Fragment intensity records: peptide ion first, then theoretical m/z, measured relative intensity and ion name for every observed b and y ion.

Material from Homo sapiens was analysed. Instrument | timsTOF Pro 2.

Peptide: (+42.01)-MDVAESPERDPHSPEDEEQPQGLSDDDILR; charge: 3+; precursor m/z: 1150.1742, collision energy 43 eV
388.154 594 b3
401.287 652 y3
459.191 752 b4
631.341 273 y5
675.265 652 b6
703.804 762 b12^2+
747.320 999 b13^2+
1110.953 783 b19^2+
1139.017 610 y20^2+
1172.489 500 b10
1228.617 252 y11
1406.600 452 b12

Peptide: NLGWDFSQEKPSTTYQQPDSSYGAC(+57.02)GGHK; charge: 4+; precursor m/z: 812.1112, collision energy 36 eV
228.134 999 b2
285.156 341 b3
315.145 583 y6^2+
398.215 541 y4
468.703 437 y9^2+
471.235 362 b4
512.219 637 y10^2+
558.245 895 y5
586.262 366 b5
618.259 695 y12^2+
629.282 491 y6
682.288 949 y13^2+
686.304 512 y7
695.325 208 b12^2+
733.330 520 b6
745.849 566 b13^2+
746.318 541 y14^2+
827.849 795 y15^2+
849.367 520 y8
928.897 166 y17^2+
936.399 437 y9
941.934 500 b16^2+
1005.963 117 b17^2+
1020.939 662 y19^2+
1023.431 117 y10
1077.464 333 b9
1138.458 570 y11
1199.035 549 b21^2+
1213.537 96 y22^2+
1235.511 283 y12
1257.053 516 y23^2+
1363.570 162 y13

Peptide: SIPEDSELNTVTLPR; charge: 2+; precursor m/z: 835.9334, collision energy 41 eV
272.172 745 y2
385.256 999 y3
486.303 355 y4
585.372 715 y5
686.420 633 y6
800.462 680 y7
913.547 160 y8
1042.589 585 y9
1185.563 443 b11
1373.691 520 y12

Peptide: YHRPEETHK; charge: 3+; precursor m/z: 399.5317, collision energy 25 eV
385.219 537 y3
448.733 839 y7^2+
457.212 999 b7^2+
514.262 752 y4
517.262 950 y8^2+
683.326 826 b5
740.357 537 y6
812.369 530 b6
913.416 789 b7

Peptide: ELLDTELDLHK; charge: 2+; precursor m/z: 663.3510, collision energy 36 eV
243.134 432 b2
284.172 484 y2
356.218 335 b3
397.256 233 y3
471.245 100 b4
512.283 612 y4
572.293 174 b5
625.367 612 y5
701.335 168 b6
754.409 459 y6
814.419 79 b7
855.457 608 y7
929.446 130 b8
970.484 999 y8
1042.530 140 b9
1083.568 247 y9
1196.652 61 y10

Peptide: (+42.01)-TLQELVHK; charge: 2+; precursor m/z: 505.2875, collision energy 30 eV
284.172 879 y2
383.240 999 y3
385.208 961 b3
496.324 785 y4
625.367 521 y5
627.335 710 b5
726.403 616 b6
753.425 766 y6
866.509 75 y7

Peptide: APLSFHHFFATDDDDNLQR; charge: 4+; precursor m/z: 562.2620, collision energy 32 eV
282.181 551 b3
303.178 999 y2
395.703 671 b7^2+
416.262 839 y3
469.238 266 b8^2+
530.305 850 y4
542.772 569 b9^2+
578.290 685 b10^2+
645.331 605 y5
653.341 412 b6
686.328 91 b12^2+
743.841 430 b13^2+
760.358 620 y6
790.399 335 b7
797.350 449 y13^2+
801.355 361 b14^2+
858.868 554 b15^2+
875.385 372 y7
937.468 299 b8
972.432 230 b17^2+
1084.536 113 b9
1155.573 394 b10

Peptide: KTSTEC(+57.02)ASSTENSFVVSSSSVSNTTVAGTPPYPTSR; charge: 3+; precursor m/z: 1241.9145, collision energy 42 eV
409.214 999 y7^2+
460.251 700 y4
547.272 484 b5
720.367 411 y6
817.420 687 y7
865.372 714 b8
951.923 448 b18^2+
952.404 484 b9
975.489 493 y9
1046.526 267 y10
1189.027 199 b23^2+
1246.643 461 y12
1339.609 696 b26^2+
1347.690 303 y13
1454.162 411 b29^2+

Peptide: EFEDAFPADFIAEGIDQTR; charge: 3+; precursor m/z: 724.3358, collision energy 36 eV
519.252 341 y4
575.299 999 y10^2+
592.225 38 b5
689.358 386 y6
818.400 341 y7
889.437 258 y8
1022.410 324 b9
1149.590 425 y10
1169.479 299 b10

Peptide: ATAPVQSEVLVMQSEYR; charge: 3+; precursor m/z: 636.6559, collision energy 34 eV
338.182 124 y2
341.182 334 b4
407.182 225 y6^2+
467.225 325 y3
513.258 275 y8^2+
554.257 203 y4
568.309 163 b6
655.341 246 b7
682.315 999 y5
784.384 362 b8
784.393 318 y13^2+
813.356 864 y6
832.919 190 y14^2+
883.452 229 b9
912.424 630 y7
996.536 198 b10
1025.508 214 y8
1095.604 157 b11
1124.577 190 y9
1340.651 133 y11

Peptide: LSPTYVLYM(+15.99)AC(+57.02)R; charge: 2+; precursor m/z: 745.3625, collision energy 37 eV
399.224 563 b4
406.187 721 y3
553.222 466 y4
562.287 406 b5
661.356 312 b6
716.285 511 y5
829.370 999 y6
928.438 394 y7
937.503 398 b8
1091.501 406 y8
1192.549 398 y9
1289.602 282 y10
1376.634 203 y11

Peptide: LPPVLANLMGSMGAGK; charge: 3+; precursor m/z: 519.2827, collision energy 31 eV
520.349 999 b5
550.265 866 y6
591.386 210 b6
705.429 692 b7
818.513 678 b8
851.411 664 y9
1036.491 482 y11